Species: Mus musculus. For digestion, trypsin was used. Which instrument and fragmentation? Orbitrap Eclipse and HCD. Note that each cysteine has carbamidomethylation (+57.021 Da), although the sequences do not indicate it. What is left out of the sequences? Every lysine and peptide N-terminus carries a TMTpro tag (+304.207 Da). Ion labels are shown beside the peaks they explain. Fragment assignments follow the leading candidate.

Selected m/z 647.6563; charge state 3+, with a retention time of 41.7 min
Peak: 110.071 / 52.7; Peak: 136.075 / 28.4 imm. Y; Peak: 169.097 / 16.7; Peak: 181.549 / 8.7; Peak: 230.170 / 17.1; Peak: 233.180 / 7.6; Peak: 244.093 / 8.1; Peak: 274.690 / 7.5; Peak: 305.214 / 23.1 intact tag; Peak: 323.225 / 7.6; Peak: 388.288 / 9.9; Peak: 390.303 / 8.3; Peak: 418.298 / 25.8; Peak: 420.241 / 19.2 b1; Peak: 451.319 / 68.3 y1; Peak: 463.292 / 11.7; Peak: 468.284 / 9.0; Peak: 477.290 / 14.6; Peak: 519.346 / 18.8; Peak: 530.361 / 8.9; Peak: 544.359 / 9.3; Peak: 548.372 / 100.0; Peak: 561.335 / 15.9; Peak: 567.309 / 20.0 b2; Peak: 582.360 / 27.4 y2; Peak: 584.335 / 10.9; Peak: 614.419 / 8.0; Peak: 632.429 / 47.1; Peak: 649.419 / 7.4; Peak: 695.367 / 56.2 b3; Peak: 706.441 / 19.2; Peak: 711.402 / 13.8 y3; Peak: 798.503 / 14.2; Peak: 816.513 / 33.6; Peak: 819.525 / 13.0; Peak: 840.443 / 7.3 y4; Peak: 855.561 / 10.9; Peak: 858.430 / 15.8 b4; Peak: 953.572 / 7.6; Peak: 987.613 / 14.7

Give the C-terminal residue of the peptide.
K (lysine).

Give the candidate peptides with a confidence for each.
#1 DFQYNEEEMK: near certain

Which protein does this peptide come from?
V-type proton ATPase subunit C 1 (Atp6v1c1, Q9Z1G3), residues 250 to 259.

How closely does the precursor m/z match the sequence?
-0.6 ppm, based on a calculated m/z of 647.6567.

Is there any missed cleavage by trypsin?
Zero missed sites.